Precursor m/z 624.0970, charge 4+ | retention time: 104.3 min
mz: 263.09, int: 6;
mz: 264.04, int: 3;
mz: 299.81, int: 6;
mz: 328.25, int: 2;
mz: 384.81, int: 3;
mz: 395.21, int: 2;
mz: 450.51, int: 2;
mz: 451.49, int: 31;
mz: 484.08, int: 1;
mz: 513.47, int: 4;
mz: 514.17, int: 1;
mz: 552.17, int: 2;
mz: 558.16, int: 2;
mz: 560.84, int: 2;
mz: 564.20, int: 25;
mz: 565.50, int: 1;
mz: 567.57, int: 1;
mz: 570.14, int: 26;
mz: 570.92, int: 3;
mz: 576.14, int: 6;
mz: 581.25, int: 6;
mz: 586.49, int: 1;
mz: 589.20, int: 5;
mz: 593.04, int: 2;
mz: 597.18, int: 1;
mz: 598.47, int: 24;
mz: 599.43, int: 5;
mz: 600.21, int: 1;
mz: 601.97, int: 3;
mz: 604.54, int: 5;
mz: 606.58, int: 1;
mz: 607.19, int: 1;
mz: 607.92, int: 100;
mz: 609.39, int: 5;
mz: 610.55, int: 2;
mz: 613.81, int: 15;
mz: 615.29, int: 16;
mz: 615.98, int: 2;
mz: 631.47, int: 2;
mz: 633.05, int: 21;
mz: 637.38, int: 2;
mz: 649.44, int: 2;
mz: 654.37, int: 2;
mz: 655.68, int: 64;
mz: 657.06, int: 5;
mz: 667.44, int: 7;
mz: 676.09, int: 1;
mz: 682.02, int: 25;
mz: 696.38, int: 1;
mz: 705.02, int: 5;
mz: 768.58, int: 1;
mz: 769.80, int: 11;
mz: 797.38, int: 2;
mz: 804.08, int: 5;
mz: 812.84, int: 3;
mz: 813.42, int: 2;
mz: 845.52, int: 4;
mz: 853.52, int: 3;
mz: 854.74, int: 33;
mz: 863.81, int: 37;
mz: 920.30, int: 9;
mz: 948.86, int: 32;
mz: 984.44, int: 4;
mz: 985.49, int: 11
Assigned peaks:
- y1, 451.49
- y2, 598.47
- y2^2+, 299.81
- y3, 655.68
- b9^2+, 705.02
- b10^2+, 769.80
- b12^2+, 863.81
- b13^2+, 920.30
- b14^2+, 948.86
- b11-H2O^2+, 804.08
- b12-H2O^2+, 854.74
- y2 isotope, 599.43
Ranked matches:
* (tmtpro)-IRPGEFEQFESTIGFK(tmtpro), probability 99%
Modified residues: a TMTpro tag on the N-terminus and a TMTpro tag on K16
Calculated mass: 2492.3561 Da
Precursor error: +1.1 ppm
Matched intensity: 42%
Cleavages seen: 6 of 15
Measured neutral mass: 2492.359 Da
Order not shown by the fragments: I1-F9, S11-T12

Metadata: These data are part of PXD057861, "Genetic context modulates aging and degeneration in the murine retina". Taxonomy: Mus musculus. Experimental condition: material: retina; mixed conditions: nine mouse strains at 4, 12 and 18 months, both sexes, plus pooled carrier channel. Digestion protease: trypsin. The instrument in this experiment was Orbitrap Eclipse; ions were fragmented by CID. Expect fragment mass errors of up to 0.5 m/z.